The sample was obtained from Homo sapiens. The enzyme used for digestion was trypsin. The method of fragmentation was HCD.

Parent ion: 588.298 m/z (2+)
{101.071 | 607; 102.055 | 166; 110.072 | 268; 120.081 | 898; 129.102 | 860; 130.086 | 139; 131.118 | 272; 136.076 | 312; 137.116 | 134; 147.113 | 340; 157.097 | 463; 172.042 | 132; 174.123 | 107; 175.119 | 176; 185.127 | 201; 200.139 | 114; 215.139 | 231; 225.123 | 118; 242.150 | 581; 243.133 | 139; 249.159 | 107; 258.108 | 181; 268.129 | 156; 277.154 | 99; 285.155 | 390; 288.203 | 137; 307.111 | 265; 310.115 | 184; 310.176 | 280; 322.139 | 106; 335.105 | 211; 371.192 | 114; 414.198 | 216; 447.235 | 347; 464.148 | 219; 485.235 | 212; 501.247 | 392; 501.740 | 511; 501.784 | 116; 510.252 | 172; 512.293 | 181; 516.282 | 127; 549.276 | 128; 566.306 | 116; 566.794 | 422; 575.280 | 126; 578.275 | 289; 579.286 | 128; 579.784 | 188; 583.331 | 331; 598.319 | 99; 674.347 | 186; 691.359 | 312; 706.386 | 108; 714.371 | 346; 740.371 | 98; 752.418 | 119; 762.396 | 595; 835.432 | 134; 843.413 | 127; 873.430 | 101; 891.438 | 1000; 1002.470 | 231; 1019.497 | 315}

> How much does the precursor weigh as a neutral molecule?
The m/z less the proton mass (1.00728), all multiplied by 2, is 1174.581 Da.

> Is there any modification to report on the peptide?
Yes, modified as follows: carbamylation on the N-terminus.

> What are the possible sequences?
[+43.0058]-LQEALMHYK, 99%

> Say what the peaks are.
| m/z | ion |
|---|---|
| 101.071 | immonium Q |
| 102.055 | immonium E |
| 110.072 | immonium H |
| 129.102 | a_1+ |
| 130.086 | y_1-NH3+ |
| 136.076 | immonium Y |
| 147.113 | y_1+ |
| 157.097 | b_1+ |
| 185.127 | AL internal |
| 258.108 | QE internal |
| 268.129 | b_2-NH3+ |
| 285.155 | b_2+ |
| 310.176 | y_2+ |
| 414.198 | b_3+ |
| 447.235 | y_3+ |
| 485.235 | b_4+ |
| 501.247 | y_8-H2O++ |
| 501.740 | y_8-NH3++ |
| 510.252 | y_8++ |
| 578.275 | y_4+ |
| 579.286 | parent-H2O++ |
| 579.784 | parent-NH3++ |
| 598.319 | b_5+ |
| 691.359 | y_5+ |
| 762.396 | y_6+ |
| 873.430 | y_7-H2O+ |
| 891.438 | y_7+ |
| 1002.470 | y_8-NH3+ |
| 1019.497 | y_8+ |

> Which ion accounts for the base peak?
At m/z 891.438: y_7+, corresponding to the last 7 residues (EALMHYK), charge 1+.

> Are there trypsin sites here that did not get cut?
Missed sites: 0.